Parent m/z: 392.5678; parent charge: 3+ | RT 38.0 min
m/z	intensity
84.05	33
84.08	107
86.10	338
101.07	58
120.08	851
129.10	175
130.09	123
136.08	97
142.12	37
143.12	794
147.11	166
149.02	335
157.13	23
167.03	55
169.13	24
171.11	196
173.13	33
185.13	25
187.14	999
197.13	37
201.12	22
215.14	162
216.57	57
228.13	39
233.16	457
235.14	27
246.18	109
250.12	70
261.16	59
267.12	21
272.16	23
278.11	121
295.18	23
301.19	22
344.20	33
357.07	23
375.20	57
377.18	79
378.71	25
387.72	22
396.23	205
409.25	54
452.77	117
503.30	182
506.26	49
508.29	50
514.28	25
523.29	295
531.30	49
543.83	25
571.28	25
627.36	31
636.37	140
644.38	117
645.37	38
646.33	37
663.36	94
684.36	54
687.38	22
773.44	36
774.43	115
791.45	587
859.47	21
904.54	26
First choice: AVTIFIRGGNK, probability 99%
Modified residues: none
Calculated mass: 1174.6822 Da
Matched intensity: 73%
Backbone bonds with an ion: 7 of 10
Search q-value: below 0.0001
Protein: T-complex protein 1 subunit epsilon (Cct5, P80316)
Protein positions: 382-392
Precursor neutral mass: 1174.682 Da
Fragment annotation:
- imm(K-NH3), 84.08
- imm(L/I), 86.10
- imm(F), 120.08
- y1-H2O, 129.10
- y1-NH3, 130.09
- a2, 143.12
- y1, 147.11
- b2, 171.11
- internal-VT-CO, 173.13
- internal-TI-CO, 187.14
- internal-TI-H2O, 197.13
- internal-VT, 201.12
- internal-TI, 215.14
- internal-IF-CO, 233.16
- internal-IF, 261.16
- b3, 272.16
- y4, 375.20
- y7-NH3++, 387.72
- y7++, 396.23
- y8++, 452.77
- y9++, 503.30
- y5-NH3, 514.28
- y5, 531.30
- y10-H2O++, 543.83
- y6-NH3, 627.36
- y6, 644.38
- y7-NH3, 774.43
- y7, 791.45
- y8, 904.54

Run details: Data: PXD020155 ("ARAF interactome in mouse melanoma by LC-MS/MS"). The sample was obtained from Mus musculus. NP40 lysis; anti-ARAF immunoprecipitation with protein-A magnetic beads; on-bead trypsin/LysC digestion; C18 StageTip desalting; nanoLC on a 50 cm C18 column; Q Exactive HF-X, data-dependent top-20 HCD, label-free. Sample details: strain: NRAS-mutated mouse melanoma cells; material: cultured melanoma cells; medium: HAM F-12 with 10% fetal bovine serum; extract: anti-ARAF immunoprecipitation, on-bead tryptic digest. Proteins were proteolysed with trypsin. Instrument = Q Exactive HF-X; fragmentation = HCD.